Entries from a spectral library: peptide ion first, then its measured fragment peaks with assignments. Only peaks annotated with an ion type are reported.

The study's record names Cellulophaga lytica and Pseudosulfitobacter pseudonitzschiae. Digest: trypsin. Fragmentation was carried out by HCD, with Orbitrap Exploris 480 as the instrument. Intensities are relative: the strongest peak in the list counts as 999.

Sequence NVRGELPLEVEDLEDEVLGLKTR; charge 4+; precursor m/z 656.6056
- 102.06		179 "imm(E)"
- 183.15		196 "internal LP-CO"
- 201.12		186 "internal EV-CO"
- 211.14		123 "internal LP"
- 229.12		148 "internal EV"
- 245.08		120 "internal ED"
- 344.15		75 "internal VED"
- 358.16		78 "internal EVE"
- 375.20		60 "b7-NH3^2"
- 383.71		599 "b7^2"
- 404.26		89 "y3"
- 440.26		67 "b8^2"
- 504.78		215 "b9^2"
- 515.80		149 "y9^2"
- 556.28		210 "b5"
- 574.37		345 "y5"
- 580.32		212 "y10^2"
- 636.86		210 "y11^2"
- 652.35		127 "y17^3"
- 669.37		999 "b6"
- 687.45		320 "y6"
- 694.38		477 "y12^2"
- 749.89		118 "y13-H2O^2"
- 758.90		559 "y13^2"
- 786.52		117 "y7"
- 808.43		418 "y14^2"
- 863.95		102 "y15-H2O^2"
- 872.95		241 "y15^2"
- 879.51		334 "b8"
- 915.57		127 "y8"
- 929.50		114 "y16^2"
- 1008.54		409 "b9"
- 1030.59		213 "y9"
- 1159.63		175 "y10"
- 1387.74		59 "y12"
Match probability: 99%

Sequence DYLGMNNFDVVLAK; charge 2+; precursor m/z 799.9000
- 104.05		80 "imm(M)"
- 120.08		33 "imm(F)"
- 129.10		103 "y1-H2O"
- 130.09		46 "y1-NH3"
- 136.08		112 "imm(Y)"
- 147.11		157 "y1"
- 157.13		48 "internal LA-CO"
- 171.11		40 "internal LG"
- 185.13		48 "internal LA"
- 218.15		187 "y2"
- 251.10		999 "a2"
- 279.10		861 "b2"
- 331.23		259 "y3"
- 362.17		108 "internal FDV"
- 392.18		124 "b3"
- 430.30		245 "y4"
- 449.20		182 "b4"
- 476.22		29 "internal NFDV"
- 491.19		31 "internal NNFD"
- 529.37		129 "y5"
- 644.40		143 "y6"
- 652.34		61 "y12-NH3^2"
- 660.85		90 "y12^2"
- 791.47		222 "y7"
- 905.51		197 "y8"
- 1002.53		60 "y9-NH3"
- 1019.55		430 "y9"
- 1150.59		200 "y10"
- 1207.61		831 "y11"
- 1320.69		94 "y12"
Match probability: 99%